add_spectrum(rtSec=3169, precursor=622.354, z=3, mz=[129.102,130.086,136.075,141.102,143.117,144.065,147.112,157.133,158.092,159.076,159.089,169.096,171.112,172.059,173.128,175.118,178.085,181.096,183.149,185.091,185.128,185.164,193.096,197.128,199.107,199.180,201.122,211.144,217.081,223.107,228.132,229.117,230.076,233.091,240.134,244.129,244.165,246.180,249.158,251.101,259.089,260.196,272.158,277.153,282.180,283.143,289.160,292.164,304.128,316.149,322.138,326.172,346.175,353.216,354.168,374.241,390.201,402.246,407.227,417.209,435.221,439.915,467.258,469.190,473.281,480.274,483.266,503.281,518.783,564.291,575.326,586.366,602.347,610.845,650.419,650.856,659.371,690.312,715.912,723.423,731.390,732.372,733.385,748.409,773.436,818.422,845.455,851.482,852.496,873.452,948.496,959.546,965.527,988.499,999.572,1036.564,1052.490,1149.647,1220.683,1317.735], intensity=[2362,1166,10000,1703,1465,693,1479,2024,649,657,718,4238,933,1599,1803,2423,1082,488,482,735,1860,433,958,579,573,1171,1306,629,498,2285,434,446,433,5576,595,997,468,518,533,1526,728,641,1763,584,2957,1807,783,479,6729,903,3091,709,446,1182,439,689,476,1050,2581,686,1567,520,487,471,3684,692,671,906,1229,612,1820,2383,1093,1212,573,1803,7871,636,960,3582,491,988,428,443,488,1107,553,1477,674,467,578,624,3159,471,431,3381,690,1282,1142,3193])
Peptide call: YSAIIPALANQHIALNR 0.99
Mods: none; Elemental formula: C84H137N25O23; Theoretical neutral mass: 1864.0319 Da; Intensity explained: 68%; Cleavages seen: 15 of 16; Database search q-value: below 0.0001; Source protein: 50S ribosomal protein L20 (PTTT1_LOCUS34632, A0A8J9TRZ8); Residues the ladder does not order: Y1-S2
Peak labels:
imm Y: 136.075
y12^2+: 659.371
b3-18: 304.128
b2-18: 233.091
int. PA: 169.096
y4: 473.281
y6: 723.423
y9: 1036.564
y12: 1317.735
y8: 965.527
b3: 322.138
int. IPA: 282.180
a4: 407.227
y1: 175.118
y5: 586.366
a2: 223.107
int. AI-28: 157.133
int. AI: 185.128
y10^2+: 575.326
y12-17^2+: 650.856
int. SAI: 272.158
int. PA-28: 141.102
b4: 435.221
b2: 251.101
y7: 851.482
y10: 1149.647
y9^2+: 518.783
y11^2+: 610.845
int. PALA: 353.216
y11: 1220.683
y3: 402.246
y13^2+: 715.912
y2: 289.160
b4-18: 417.209
y8^2+: 483.266
int. SA: 159.076
y1-17: 158.092
int. IP: 211.144
y8-17: 948.496
int. PALAN: 467.258
int. IP-28: 183.149
int. LN: 228.132

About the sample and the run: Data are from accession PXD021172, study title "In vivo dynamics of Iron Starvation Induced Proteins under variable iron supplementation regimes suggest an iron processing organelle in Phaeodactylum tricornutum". Material from Phaeodactylum tricornutum was analysed. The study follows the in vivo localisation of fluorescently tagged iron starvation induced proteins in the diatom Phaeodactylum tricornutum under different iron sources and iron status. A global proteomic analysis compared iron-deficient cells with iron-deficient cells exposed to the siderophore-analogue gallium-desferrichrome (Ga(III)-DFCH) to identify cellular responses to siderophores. The sample: material: cells. Protease: trypsin. Acquisition instrument: Q Exactive Plus.